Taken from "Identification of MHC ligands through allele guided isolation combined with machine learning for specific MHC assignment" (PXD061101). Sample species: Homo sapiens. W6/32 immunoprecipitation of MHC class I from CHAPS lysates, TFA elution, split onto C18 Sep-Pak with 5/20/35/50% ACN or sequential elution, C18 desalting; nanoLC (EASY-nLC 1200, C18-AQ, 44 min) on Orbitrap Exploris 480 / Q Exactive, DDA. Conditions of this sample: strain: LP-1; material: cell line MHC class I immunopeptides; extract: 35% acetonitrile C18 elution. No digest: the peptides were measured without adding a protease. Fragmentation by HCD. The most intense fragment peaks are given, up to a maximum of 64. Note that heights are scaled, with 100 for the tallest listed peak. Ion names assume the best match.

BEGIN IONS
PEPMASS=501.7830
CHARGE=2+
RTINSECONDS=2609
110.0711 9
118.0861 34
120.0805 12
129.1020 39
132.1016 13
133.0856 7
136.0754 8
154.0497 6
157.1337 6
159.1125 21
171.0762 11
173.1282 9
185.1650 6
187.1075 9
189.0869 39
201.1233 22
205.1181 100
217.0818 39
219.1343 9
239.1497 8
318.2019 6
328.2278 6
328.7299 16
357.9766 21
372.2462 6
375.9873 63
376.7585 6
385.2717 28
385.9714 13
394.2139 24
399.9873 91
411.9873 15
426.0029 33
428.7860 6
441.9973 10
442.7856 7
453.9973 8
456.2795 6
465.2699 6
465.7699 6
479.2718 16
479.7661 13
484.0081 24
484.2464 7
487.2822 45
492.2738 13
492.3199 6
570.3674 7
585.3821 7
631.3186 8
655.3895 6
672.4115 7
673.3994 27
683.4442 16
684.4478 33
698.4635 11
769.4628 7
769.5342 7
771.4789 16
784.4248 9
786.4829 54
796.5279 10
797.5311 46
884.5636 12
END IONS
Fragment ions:
mz,ion
132.1016,y1+ +L
219.1343,y2+ +S
673.3994,y6+
786.4829,y7+ +L
217.0818,b2+ +SE
784.4248,b7+
201.1233,y2-H2O+
655.3895,y6-H2O+
769.4628,y7-NH3+
189.0869,a2+
Candidate sequences:
1. SELARINSL 0.75
2. SEIQGLRTV 0.20